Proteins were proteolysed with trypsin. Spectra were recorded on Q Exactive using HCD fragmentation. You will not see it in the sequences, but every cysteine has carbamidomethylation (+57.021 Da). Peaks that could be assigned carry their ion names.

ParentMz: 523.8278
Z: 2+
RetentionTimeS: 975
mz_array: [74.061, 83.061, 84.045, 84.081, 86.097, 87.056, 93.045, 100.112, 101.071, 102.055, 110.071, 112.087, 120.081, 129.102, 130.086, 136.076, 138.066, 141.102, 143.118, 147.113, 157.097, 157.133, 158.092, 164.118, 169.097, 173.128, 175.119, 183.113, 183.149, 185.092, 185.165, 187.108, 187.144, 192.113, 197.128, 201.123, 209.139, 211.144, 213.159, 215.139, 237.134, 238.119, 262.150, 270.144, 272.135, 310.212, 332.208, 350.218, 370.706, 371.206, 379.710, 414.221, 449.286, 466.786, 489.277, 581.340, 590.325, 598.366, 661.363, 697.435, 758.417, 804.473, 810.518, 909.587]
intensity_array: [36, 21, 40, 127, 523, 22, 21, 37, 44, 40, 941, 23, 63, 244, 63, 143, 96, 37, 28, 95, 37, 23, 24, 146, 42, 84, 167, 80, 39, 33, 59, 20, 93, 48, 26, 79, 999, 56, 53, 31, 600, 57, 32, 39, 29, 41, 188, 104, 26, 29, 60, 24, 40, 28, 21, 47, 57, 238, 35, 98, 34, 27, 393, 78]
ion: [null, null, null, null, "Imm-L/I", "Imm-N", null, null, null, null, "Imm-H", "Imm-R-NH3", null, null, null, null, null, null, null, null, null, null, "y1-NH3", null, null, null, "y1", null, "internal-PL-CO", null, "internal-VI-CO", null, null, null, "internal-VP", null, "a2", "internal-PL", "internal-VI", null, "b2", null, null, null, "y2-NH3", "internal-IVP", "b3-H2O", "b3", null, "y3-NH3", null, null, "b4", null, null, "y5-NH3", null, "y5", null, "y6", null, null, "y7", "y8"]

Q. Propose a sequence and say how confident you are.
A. HVIVPLVNR
ID confidence: 0.99

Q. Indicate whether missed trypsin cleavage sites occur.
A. Missed sites: 0.